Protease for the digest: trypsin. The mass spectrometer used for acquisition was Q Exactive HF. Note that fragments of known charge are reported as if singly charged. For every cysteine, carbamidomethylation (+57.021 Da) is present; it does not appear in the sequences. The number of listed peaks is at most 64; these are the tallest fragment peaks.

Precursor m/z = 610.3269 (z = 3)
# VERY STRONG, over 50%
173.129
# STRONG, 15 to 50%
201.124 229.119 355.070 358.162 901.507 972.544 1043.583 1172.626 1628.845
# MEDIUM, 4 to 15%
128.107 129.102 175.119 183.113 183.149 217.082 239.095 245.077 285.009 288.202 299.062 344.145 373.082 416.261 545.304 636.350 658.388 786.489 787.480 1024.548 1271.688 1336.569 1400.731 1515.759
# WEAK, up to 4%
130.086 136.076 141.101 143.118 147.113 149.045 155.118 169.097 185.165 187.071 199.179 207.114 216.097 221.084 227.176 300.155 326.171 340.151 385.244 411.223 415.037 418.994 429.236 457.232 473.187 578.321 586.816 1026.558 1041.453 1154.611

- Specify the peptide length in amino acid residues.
  The peptide is 16 residues long.

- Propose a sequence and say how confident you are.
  {"TVLDEVEAADKLEQLR": "99%"}

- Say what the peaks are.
  173.129 is a2, 175.119 is y1, 183.113 is b2-H2O, 187.071 is internal AD, 201.124 is b2, 217.082 is internal DE-CO, 229.119 is internal LD, 245.077 is internal DE, 288.202 is y2, 300.155 is internal VEA, 340.151 is internal LDE-H2O, 344.145 is internal DEV, 358.162 is internal LDE, 411.223 is b4-H2O, 416.261 is y3, 429.236 is b4, 457.232 is internal VLDE, 473.187 is internal DEVE, 545.304 is y4, 586.816 is y10²⁺, 636.350 is y11²⁺, 658.388 is y5, 786.489 is y6, 901.507 is y7, 972.544 is y8, 1026.558 is y9-NH3, 1043.583 is y9, 1154.611 is y10-H2O, 1172.626 is y10, 1271.688 is y11, 1400.731 is y12, 1515.759 is y13, 1628.845 is y14